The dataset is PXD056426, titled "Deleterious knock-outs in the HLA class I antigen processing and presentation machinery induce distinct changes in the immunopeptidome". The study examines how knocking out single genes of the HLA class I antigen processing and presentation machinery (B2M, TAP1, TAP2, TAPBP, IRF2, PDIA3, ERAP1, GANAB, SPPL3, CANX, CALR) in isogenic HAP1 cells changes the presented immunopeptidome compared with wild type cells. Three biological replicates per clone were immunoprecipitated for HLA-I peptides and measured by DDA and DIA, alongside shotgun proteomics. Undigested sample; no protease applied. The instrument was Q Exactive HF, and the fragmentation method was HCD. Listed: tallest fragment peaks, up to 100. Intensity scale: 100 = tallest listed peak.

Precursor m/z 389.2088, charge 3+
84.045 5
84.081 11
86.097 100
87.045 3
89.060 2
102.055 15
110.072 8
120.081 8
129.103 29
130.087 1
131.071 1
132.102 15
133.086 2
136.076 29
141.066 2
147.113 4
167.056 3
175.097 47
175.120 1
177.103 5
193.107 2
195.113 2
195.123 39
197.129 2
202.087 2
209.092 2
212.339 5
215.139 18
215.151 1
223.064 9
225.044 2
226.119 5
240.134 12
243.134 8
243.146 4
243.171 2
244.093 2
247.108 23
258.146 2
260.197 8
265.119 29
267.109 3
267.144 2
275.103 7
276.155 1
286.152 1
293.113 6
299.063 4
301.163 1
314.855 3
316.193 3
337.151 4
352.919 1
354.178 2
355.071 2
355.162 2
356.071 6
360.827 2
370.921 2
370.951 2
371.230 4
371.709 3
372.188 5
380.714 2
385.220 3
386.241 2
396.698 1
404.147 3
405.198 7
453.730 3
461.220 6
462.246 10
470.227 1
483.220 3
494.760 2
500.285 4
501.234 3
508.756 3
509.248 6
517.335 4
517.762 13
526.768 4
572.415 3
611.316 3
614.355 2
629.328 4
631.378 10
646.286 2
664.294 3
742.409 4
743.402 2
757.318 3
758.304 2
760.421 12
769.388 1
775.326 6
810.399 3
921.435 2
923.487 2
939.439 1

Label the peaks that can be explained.
imm. E-H2O	84.05
imm. K-NH3	84.08
imm. L/I	86.10
imm. E	102.06
y1	132.10
imm. Y	136.08
y3²⁺	195.12
a2	215.14
internal-NK-CO	215.15
internal-KE-H2O	240.13
b2	243.13
internal-NK	243.15
y2-NH3	243.17
internal-EN	244.09
internal-KE	258.15
y2	260.20
internal-EY-CO	265.12
internal-EY-H2O	275.10
internal-EY	293.11
y5²⁺	316.19
internal-ENK-H2O	354.18
y3-H2O	371.23
y6-H2O²⁺	371.71
internal-ENK	372.19
y6²⁺	380.71
internal-KEK	386.24
y7-NH3²⁺	453.73
y7²⁺	462.25
internal-NKEK	500.29
internal-ENKE	501.23
b8-H2O²⁺	508.76
b8-NH3²⁺	509.25
y4	517.34
b8²⁺	517.76
y8²⁺	526.77
y5-NH3	614.36
y5	631.38
y6-H2O	742.41
y6	760.42
y7	923.49

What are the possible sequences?
IEYENKEKL
Certainty: very strong
Alternatives: nothing close

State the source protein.
Reticulon-4 (RTN4, Q9NQC3), residues 780 to 788.

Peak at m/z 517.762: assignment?
Identity of m/z 517.762: b8²⁺ - the first 8 residues (IEYENKEK), charge 2+.